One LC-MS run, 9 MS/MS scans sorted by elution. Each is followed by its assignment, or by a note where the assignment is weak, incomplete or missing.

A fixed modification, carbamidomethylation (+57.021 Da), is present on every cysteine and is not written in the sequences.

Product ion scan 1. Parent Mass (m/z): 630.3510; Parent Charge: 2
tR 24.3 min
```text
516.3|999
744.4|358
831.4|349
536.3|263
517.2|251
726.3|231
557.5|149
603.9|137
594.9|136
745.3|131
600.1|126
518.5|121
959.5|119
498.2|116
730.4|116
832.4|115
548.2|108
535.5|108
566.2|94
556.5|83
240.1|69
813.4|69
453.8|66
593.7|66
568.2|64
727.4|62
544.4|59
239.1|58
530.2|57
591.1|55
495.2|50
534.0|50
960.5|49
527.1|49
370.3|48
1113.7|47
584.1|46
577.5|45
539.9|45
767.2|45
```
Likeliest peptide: ATQKTVDGPSKK
Confidence: 99%
Close rivals: none found
Molecular formula: C53H94N16O19
Explained intensity: 64%
Bonds covered: 7 of 11
Fragment assignments:
y_5: 516.3
y_5 M+1: 517.2
b_5: 530.2
y_10-H2O++: 535.5
y_10++: 544.4
b_11++: 557.5
y_11++: 594.9
b_7-H2O: 726.3
y_7: 730.4
b_7: 744.4
b_7 M+1: 745.3
y_8-H2O: 813.4
y_8: 831.4
y_8 M+1: 832.4
y_9: 959.5
y_9 M+1: 960.5
b_11: 1113.7

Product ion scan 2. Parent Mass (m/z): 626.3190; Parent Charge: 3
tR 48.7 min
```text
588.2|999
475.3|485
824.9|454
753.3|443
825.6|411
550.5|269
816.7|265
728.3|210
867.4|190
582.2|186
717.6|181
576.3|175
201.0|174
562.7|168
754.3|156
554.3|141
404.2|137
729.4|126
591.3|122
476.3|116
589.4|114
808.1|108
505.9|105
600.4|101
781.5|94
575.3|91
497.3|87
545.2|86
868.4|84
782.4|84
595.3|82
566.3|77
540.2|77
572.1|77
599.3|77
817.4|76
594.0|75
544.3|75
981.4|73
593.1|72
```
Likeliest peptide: DLSQRKPANNFMATQR
Confidence: 99%
Close rivals: none found
Molecular formula: C78H129N27O25S
Explained intensity: 69%
Bonds covered: 10 of 15
Fragment assignments:
a_2: 201.0
y_3: 404.2
y_4: 475.3
y_4 M+1: 476.3
b_9++: 505.9
y_14+++: 550.5
b_10++: 562.7
y_10-H2O++: 566.3
y_10++: 575.3
b_5-H2O or y_15-H2O+++: 582.2
y_15+++ or y_5-H2O: 588.2
b_5: 600.4
y_12++: 717.6
b_6: 728.3
b_6 M+1: 729.4
y_6: 753.3
y_6 M+1: 754.3
y_13++: 781.5
y_14++: 824.9
y_7: 867.4
y_7 M+1: 868.4
y_8: 981.4

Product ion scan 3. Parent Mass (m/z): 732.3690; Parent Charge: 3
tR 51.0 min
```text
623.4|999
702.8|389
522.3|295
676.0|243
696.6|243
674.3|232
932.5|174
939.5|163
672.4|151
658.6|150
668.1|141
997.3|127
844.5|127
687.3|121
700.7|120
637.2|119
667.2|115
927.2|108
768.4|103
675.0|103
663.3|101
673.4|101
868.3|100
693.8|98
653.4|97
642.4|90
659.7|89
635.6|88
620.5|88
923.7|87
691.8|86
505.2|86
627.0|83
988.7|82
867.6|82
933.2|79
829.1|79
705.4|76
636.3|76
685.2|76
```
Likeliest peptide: DKHHQTYVNNLNAAQEKLA via the M+1 peak
Confidence: 35%
Close rivals: DKHHQTYVN[Deamidated]NLNAAQEKLA (confidence 10%); DKHHQTYVNN[Deamidated]LNAAQEKLA (confidence 5%)
Fragment assignments (best match):
b_11++: 676.0
b_18+++: 702.8
b_13++: 768.4
y_8: 844.5
b_16++: 932.5

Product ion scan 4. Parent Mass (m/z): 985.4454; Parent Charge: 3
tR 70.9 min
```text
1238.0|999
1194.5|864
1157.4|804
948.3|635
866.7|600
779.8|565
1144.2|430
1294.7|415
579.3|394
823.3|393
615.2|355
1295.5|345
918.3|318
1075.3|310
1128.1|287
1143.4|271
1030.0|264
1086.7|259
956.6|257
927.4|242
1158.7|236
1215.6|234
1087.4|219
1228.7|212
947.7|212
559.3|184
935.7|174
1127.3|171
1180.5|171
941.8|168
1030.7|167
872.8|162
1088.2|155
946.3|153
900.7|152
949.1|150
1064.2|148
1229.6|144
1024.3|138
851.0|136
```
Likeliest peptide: DSYNSTNNYYSSPTMAPSTGGAKPKSDL via the M+1 peak
Confidence: 90%
Close rivals: none found
Molecular formula: C125H189N33O48S
Explained intensity: 50%
Bonds covered: 12 of 27
Fragment assignments:
y_5: 559.3
y_12++: 579.3
y_16++: 779.8
y_17++: 823.3
y_18++: 866.7
b_17++: 947.7
y_19++: 948.3
y_10-NH3: 956.6
y_21++: 1086.7
y_22++: 1143.4
y_12: 1157.4
y_23++: 1194.5
y_13: 1228.7
y_13 M+1: 1229.6
y_25++: 1294.7

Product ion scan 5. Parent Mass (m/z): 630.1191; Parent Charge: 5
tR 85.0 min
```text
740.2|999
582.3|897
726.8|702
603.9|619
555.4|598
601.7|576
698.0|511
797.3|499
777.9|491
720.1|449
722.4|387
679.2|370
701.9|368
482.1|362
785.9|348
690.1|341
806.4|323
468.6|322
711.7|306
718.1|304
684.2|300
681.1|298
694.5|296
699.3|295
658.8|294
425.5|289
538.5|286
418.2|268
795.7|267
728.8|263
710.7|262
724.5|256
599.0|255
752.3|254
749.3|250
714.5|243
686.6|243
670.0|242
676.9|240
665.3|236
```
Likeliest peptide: DKAREFFKRMEDGDEESLKVWARFR via the M+1 peak
Confidence: 90%
Close rivals: none found
Molecular formula: C139H213N41O41S
Explained intensity: 12%
Bonds covered: 5 of 24
Fragment assignments:
y_8++: 538.5
b_11++: 720.1
b_18+++: 728.8
b_12++: 777.9
b_13++: 806.4

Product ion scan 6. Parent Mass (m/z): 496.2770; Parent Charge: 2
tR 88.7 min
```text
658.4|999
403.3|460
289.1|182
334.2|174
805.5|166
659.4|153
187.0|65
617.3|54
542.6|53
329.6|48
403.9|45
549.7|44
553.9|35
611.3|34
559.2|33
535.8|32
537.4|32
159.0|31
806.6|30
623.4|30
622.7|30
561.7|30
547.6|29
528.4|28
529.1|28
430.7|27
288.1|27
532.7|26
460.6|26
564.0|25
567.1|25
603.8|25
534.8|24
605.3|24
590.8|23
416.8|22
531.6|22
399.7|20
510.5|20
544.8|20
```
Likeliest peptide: DAFPTLLSK
Confidence: 99%
Close rivals: none found
Molecular formula: C46H74N10O14
Explained intensity: 66%
Bonds covered: 2 of 8
Fragment assignments:
b_2: 187.0
b_3: 334.2
y_7++: 403.3
a_6: 617.3
y_6: 658.4
y_6 M+1: 659.4
y_7: 805.5
y_7 M+1: 806.6

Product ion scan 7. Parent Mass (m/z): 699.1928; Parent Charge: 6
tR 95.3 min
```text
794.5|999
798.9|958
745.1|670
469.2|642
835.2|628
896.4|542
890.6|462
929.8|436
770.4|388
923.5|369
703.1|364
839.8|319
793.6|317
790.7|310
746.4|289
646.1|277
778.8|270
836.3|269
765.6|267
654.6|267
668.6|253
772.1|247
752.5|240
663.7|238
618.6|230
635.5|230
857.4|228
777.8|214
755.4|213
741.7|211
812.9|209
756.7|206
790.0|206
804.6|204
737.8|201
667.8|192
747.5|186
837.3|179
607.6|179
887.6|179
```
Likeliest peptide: DSSKAIYAYNTPEFWRQIKTAGSAVPANSLYLQKAYH via the M+1 peak
Confidence: 90%
Close rivals: none found
Molecular formula: C192H286N50O56
Explained intensity: 17%
Bonds covered: 4 of 36
Fragment assignments:
y_5: 646.1
y_13++: 752.5
b_14++: 794.5
b_15++: 887.6
b_24+++: 896.4

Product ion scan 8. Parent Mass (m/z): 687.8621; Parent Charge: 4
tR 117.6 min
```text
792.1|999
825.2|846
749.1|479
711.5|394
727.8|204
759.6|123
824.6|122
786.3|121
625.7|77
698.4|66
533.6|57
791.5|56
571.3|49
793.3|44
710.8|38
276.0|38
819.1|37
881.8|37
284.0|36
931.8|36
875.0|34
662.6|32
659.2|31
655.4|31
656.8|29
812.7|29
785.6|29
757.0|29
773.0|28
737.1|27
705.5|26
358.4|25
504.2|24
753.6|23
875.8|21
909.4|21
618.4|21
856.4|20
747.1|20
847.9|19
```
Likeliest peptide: DCVELEQYLNAIRVLSEVSPRTR via the M+1 peak
Confidence: 85%
Close rivals: none found
Molecular formula: C117H195N35O39S
Explained intensity: 49%
Bonds covered: 3 of 22
Fragment assignments:
b_4: 504.2
y_18+++: 711.5
y_19+++: 749.1
y_20-NH3+++ or y_20-H2O+++: 786.3
y_20+++: 792.1
b_21+++ or y_21+++: 824.6

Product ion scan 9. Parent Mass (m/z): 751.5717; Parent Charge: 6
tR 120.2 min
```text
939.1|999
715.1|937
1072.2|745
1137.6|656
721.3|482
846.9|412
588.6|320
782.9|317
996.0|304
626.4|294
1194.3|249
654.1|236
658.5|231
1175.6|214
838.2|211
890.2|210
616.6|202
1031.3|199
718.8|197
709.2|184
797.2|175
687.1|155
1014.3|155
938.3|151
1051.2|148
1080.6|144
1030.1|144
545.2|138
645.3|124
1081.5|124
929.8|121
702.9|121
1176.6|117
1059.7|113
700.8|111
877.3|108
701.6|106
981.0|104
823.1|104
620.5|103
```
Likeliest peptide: DMSKRAGELTTEELERIVTIIQNPSQFKIPSWFLNRQK via the M+1 peak
Confidence: 70%
Close rivals: DMSKRAGELTTEELERIVTIIQNPSQFKIPSWFLN[Deamidated]RQK (confidence 10%)
Either deamidation, or the instrument picked a heavier isotope.
Fragment assignments (best match):
y_4: 545.2
y_9++: 588.6
y_5: 658.5
y_14++: 890.2
b_26+++ or b_17++: 981.0
b_18++ or b_27+++: 1030.1
y_17++: 1059.7
b_19++: 1080.6
y_9: 1175.6
y_9 M+1: 1176.6

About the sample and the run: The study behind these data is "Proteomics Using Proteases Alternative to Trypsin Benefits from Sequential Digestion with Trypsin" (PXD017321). Origin (species): Schizosaccharomyces pombe OY26. Sample details: strain: oy26; material: whole cell lysate; extract: in-gel digest with AspN. Digestion: Asp-N. The fragmentation method was CID, and the measurements were made on LTQ Orbitrap Elite. Fragment tolerance: 0.5 m/z.